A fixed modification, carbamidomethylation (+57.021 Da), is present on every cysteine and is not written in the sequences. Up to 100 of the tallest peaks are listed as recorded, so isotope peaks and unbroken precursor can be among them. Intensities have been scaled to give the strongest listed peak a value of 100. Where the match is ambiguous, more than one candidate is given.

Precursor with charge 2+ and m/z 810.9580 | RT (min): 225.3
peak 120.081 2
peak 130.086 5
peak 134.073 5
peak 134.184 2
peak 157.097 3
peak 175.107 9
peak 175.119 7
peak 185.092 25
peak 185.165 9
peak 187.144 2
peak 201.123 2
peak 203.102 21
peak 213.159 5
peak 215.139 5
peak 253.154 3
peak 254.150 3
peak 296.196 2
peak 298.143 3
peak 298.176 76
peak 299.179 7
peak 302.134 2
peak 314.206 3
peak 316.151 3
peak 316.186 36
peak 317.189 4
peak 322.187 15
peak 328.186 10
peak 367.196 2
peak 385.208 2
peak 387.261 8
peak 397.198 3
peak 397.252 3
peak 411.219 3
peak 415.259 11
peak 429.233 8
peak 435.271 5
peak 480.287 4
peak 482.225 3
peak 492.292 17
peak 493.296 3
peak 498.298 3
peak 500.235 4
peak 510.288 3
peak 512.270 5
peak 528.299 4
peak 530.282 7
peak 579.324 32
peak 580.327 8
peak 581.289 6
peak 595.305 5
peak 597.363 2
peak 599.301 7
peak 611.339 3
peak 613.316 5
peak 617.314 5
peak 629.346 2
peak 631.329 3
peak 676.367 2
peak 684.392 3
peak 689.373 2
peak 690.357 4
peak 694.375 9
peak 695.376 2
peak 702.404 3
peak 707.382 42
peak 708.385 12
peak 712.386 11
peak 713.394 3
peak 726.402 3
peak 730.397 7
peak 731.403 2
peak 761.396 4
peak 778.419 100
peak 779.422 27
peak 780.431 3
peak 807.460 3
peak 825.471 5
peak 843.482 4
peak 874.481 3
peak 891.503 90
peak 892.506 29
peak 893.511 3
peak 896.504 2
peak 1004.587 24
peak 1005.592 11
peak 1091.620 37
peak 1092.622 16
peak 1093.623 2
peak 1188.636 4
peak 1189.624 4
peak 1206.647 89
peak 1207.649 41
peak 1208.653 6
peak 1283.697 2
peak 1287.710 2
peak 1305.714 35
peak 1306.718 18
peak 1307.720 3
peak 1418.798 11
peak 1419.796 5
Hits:
* TTLVDSLLAQSGIFR, probability 90%
PTMs: none
Molecular formula: C72H121N19O23
Theoretical neutral mass: 1619.8883 Da
Matched intensity: 91%
Bond coverage: 13 of 14
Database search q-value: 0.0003
Measured neutral mass: 1619.901 Da
Residues whose order the peaks leave open: none
Identified fragments: 120.08 (Imm-F), 175.11 (a2), 175.12 (y1), 185.09 (b2-H2O), 185.17 (int(LV-CO)), 187.14 (int(TL-CO)), 201.12 (int(SL)), 203.10 (b2), 213.16 (int(LV)), 215.14 (int(TL)), 296.20 (int(TLV-H2O)), 298.18 (b3-H2O), 299.18 (b3-H2O isotope), 302.13 (int(VDS)), 314.21 (int(TLV)), 316.15 (int(DSL)), 316.19 (b3), 317.19 (b3 isotope), 322.19 (y2), 328.19 (int(LVD)), 387.26 (a4), 415.26 (b4), 429.23 (int(TLVD)), 435.27 (y3), 492.29 (y4), 493.30 (y4 isotope), 512.27 (b5-H2O), 530.28 (b5), 579.32 (y5), 580.33 (y5 isotope), 599.30 (b6-H2O), 617.31 (b6), 689.37 (y6-H2O), 690.36 (y6-NH3), 702.40 (a7), 707.38 (y6), 708.39 (y6 isotope), 712.39 (b7-H2O), 713.39 (b7-H2O isotope), 730.40 (b7), 731.40 (b7 isotope), 761.40 (y7-NH3), 778.42 (y7), 779.42 (y7 isotope), 780.43 (y7 2nd isotope), 825.47 (b8-H2O), 843.48 (b8), 874.48 (y8-NH3), 891.50 (y8), 892.51 (y8 isotope), 893.51 (y8 2nd isotope), 896.50 (b9-H2O), 1004.59 (y9), 1005.59 (y9 isotope), 1091.62 (y10), 1092.62 (y10 isotope), 1093.62 (y10 2nd isotope), 1188.64 (y11-H2O), 1189.62 (y11-NH3), 1206.65 (y11), 1207.65 (y11 isotope), 1208.65 (y11 2nd isotope), 1287.71 (y12-H2O), 1305.71 (y12), 1306.72 (y12 isotope), 1307.72 (y12 2nd isotope), 1418.80 (y13), 1419.80 (y13 isotope)

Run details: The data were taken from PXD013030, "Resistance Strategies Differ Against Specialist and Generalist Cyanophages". Conditions of this sample: organism: Synechococcus; treatment: cyanophage infection. The peptides result from digestion with trypsin. Fragment spectra were generated by HCD and measured on Q Exactive.